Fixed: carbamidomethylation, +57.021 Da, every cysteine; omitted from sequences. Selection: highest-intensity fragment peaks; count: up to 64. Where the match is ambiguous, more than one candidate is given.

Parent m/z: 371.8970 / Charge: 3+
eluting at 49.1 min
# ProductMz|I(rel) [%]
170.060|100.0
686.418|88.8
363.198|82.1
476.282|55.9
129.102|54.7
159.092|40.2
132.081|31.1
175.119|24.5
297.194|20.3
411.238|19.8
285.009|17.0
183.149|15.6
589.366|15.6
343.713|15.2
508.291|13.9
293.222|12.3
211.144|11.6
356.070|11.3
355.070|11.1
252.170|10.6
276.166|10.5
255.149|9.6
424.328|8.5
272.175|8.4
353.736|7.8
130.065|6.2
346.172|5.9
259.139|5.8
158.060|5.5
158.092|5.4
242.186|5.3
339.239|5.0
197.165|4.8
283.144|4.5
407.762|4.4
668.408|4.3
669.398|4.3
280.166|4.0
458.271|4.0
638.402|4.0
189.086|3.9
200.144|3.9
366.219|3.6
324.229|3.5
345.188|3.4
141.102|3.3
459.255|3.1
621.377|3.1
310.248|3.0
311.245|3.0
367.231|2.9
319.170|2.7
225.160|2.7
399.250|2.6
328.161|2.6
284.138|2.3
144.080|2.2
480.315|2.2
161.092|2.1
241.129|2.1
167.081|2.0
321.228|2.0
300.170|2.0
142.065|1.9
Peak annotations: y1-NH3 158.092, imm. W 159.092, int(ST-CO) 161.092, y1 175.119, int(PL-CO) 183.149, int(ST) 189.086, int(PL) 211.144, int(LK) 242.186, y2-NH3 259.139, a2 272.175, y2 276.166, b2 300.170, int(PLL) 324.229, int(LKP) 339.239, y6²⁺ 343.713, y3-H2O 345.188, y3-NH3 346.172, y3 363.198, p-NH3³⁺ 366.219, y7-NH3²⁺ 399.250, y7²⁺ 407.762, b3-NH3 411.238, y4-H2O 458.271, y4-NH3 459.255, y4 476.282, b4-NH3 508.291, y5 589.366, b5-NH3 621.377, b5 638.402, y6-H2O 668.408, y6-NH3 669.398, y6 686.418
Match: WLKPLLSTR
Posterior probability: 99%
Could also be: none
PTMs: none
Formula: C53H88N14O12
Precursor mass error: -1.3 ppm
Observed mass: 1112.669 Da
Residues whose order the peaks leave open: W1-L2

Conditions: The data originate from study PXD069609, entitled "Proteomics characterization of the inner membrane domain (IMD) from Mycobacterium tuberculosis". Sample origin: Mycobacterium tuberculosis TBR27. Membrane domains of Mycobacterium tuberculosis were separated by sucrose density gradient into the inner membrane domain (IMD) and the conventional plasma membrane-cell wall fraction (PM-CW). Proteomes were compared in biological triplicates. A separate IP experiment used PyrD-HA to purify IMD vesicles, with wild-type as negative control. Recorded for this sample: material: inner membrane domain fraction; medium: Middlebrook 7H9 with OADC. enzyme=trypsin. Data acquired on Q Exactive.